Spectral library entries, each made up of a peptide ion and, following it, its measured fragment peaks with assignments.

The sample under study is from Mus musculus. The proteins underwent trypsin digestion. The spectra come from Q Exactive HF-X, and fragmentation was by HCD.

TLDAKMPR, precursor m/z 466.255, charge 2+
65.736;2%
69.071;3%
70.066;3% = P immonium
72.082;2%
74.061;4% = a(1)
84.045;4%
84.081;8% = K-17 immonium
86.097;100% = L/I immonium
89.486;2%
101.071;4%
102.055;4%
110.071;3%
120.081;2%
122.893;2%
123.673;2%
129.102;21%
130.086;5%
136.076;4%
143.117;2%
147.044;2%
147.113;5%
159.092;3%
163.484;2%
175.119;6% = y(1)
186.087;6%
187.144;53% = a(2)
190.053;3%
199.180;70%
215.138;13% = b(2)
216.906;10%
216.931;2%
227.175;20%
240.134;2%
243.134;3%
272.172;5% = y(2)
301.674;5% = y(5)^2+
302.837;3%
330.164;5% = b(3)
333.189;5%
359.191;11% = y(6)^2+
362.026;2%
363.023;5%
363.164;3%
403.211;8% = y(3)
415.729;5% = y(7)^2+
433.080;3%
436.215;3%
443.585;2%
446.204;2% = int DAKM
462.230;30%
530.211;2%
531.305;4% = y(4)
543.319;2%
577.258;15%
602.342;9% = y(5)
610.828;2%
688.284;5%
706.168;3%
706.300;44%
712.816;2%
717.370;15% = y(6)
819.384;15%
901.502;2%
Confidence: 0.99

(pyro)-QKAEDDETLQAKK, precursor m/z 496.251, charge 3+
110.071;16%
120.081;18%
129.092;7%
129.102;100% = y(1)-18
130.087;24% = y(1)-17
147.112;42% = y(1)
155.080;5%
173.092;10% = int AE-28
187.143;9%
191.118;6%
195.088;5%
200.139;11% = int KA
201.086;9% = int AE
218.150;9%
219.112;5%
222.125;7% = b(2)-18
231.061;8% = int DD
240.134;21% = b(2)
242.149;8% = int LQ
275.207;13% = y(2)
283.111;6%
293.161;9% = b(3)-18
294.197;11% = y(5)^2+
311.171;13% = b(3)
341.204;5%
344.721;12% = y(6)^2+
346.244;24% = y(3)
400.232;20% = y(7)-18^2+
410.372;8%
431.141;6% = int AEDD
440.215;15% = b(4)
450.682;7% = b(8)^2+
456.291;14% = y(4)-18
457.277;25% = y(4)-17
463.780;7%
466.757;6% = y(8)^2+
474.301;41% = y(4)
490.268;7%
511.294;7%
520.304;8%
524.267;6% = y(9)^2+
537.228;6% = b(5)-18
555.243;18% = b(5)
558.292;5%
570.336;6%
573.313;10%
584.331;25%
587.386;37% = y(5)
588.789;6% = y(10)^2+
612.839;10%
621.360;11%
624.307;15% = y(11)^2+
625.852;9%
634.859;9%
652.258;10% = b(6)-18
670.267;35% = b(6)
688.433;26% = y(6)
740.084;5%
772.393;9%
799.308;17% = b(7)
817.471;5% = y(7)
882.339;17% = b(8)-18
900.357;7% = b(8)
1047.532;6% = y(9)
Confidence: 0.99